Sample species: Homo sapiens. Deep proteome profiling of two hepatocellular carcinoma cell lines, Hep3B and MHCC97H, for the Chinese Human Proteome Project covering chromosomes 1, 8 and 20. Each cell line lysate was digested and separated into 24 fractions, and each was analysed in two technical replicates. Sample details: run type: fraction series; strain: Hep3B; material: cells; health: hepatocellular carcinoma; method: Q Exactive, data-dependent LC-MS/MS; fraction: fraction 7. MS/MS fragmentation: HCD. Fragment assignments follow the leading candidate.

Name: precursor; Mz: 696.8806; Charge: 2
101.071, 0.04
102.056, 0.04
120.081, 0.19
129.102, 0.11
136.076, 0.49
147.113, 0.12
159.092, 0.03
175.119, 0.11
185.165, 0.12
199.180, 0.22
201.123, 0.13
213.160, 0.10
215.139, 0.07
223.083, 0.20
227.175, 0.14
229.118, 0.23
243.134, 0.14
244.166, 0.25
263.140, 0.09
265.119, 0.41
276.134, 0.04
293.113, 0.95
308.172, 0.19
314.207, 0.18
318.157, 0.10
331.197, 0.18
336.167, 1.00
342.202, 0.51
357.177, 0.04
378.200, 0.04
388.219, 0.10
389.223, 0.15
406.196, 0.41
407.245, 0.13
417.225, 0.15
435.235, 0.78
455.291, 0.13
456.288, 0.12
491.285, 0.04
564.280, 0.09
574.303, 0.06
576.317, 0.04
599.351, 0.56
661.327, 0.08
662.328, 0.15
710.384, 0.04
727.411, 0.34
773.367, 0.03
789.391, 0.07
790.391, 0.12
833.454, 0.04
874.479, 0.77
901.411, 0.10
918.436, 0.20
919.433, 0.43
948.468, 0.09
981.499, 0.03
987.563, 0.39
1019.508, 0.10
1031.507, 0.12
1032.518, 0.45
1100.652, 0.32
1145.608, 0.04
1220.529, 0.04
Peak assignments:
m/z 293.113: b2
m/z 874.479: y7
m/z 599.351: y5
m/z 136.076: imm(Y)
m/z 265.119: a2
m/z 406.196: b3
m/z 987.563: y8
m/z 727.411: y6
m/z 1100.652: y9
m/z 120.081: imm(F)
m/z 175.119: y1
m/z 710.384: y6-NH3
m/z 101.071: imm(Q)
m/z 378.200: a3
m/z 102.056: imm(E)
Leading candidate: YELLFQPEVVR, near certain, 99%
Elemental formula: C66H101N15O18 | Theoretical neutral mass: 1391.7449 Da | Precursor error: +1.3 ppm | Source protein: Catenin delta-1 (CTNND1, O60716) | Protein positions: 656-666 | Precursor neutral mass: 1391.747 Da | Order not shown by the fragments: Y1-E2, P7-V10